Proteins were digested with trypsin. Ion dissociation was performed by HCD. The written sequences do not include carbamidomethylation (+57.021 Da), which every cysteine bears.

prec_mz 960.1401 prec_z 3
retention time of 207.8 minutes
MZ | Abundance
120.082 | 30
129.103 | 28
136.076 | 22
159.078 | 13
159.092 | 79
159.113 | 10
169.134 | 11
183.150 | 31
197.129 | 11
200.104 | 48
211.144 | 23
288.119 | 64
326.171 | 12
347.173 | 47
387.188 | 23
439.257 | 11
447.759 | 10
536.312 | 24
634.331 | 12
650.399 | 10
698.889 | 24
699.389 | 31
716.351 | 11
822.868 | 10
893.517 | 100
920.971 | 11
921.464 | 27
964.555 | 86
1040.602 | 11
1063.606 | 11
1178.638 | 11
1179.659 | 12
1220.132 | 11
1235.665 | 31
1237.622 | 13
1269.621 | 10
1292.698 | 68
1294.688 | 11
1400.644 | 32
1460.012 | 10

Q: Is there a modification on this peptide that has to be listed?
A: None to report.

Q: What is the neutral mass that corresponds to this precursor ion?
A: Mass (neutral) 2877.398 Da, computed as (m/z − 1.00728) × 3.

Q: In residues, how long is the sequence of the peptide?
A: The peptide is 25 residues long.

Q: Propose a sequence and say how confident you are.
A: TGEVLDTKYFDMWGGDVAPFIEFLK
How sure: high, 99%
Runners-up: n/a

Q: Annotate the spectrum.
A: 120.082 -> immonium F | 129.103 -> y1-H2O | 136.076 -> immonium Y | 159.078 -> b2 | 159.092 -> immonium W | 288.119 -> b3 | 387.188 -> b4 | 536.312 -> y4 | 634.331 -> internal PFIEF | 716.351 -> b7 | 893.517 -> y7 | 964.555 -> y8 | 1063.606 -> y9 | 1178.638 -> y10 | 1235.665 -> y11 | 1237.622 -> y21-H2O 2+ | 1269.621 -> b11 | 1292.698 -> y12 | 1400.644 -> b12

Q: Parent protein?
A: Protein FAM3C (FAM3C, Q92520), residues 113 to 137.